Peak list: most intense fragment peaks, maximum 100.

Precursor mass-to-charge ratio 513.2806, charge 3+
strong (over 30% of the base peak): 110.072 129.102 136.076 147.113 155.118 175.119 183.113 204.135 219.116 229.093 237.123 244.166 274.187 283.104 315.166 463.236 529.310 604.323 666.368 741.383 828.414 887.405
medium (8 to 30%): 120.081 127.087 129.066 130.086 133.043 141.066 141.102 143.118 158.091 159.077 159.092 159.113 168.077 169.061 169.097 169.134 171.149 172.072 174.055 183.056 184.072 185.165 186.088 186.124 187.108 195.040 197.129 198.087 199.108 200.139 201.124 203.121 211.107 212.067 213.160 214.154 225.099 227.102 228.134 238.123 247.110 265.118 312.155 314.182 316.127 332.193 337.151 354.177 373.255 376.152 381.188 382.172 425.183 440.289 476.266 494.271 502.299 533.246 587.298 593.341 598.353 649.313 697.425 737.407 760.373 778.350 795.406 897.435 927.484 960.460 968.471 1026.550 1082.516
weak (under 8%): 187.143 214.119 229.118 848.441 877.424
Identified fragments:
y1 175.119
y4 476.266
y5 604.323
y6 741.383
y7 828.414
y8 927.484
y9 1026.550
b2 186.088
y5-NH3 587.298
b2-H2O 168.077
b2-NH3 169.061
b3-NH3 283.104
b4-H2O 381.188
b4-NH3 382.172
b5-H2O 494.271
b6-H2O 593.341
a2 158.091
immonium H 110.072
Interpretation: QGNVLVVSHQAVMR
Est. probability: 99%
Competing matches: nothing close
Modified residues: none; Molecular formula: C65H112N22O19S; Calculated mass: 1536.8195 Da; Bond coverage: 8 of 13; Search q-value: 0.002

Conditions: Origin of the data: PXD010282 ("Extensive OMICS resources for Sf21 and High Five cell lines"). Species in the dataset: Spodoptera frugiperda and Trichoplusia ni. Protease: trypsin. Fragment m/z values are singly charged equivalents where a charge could be assigned, and as recorded otherwise.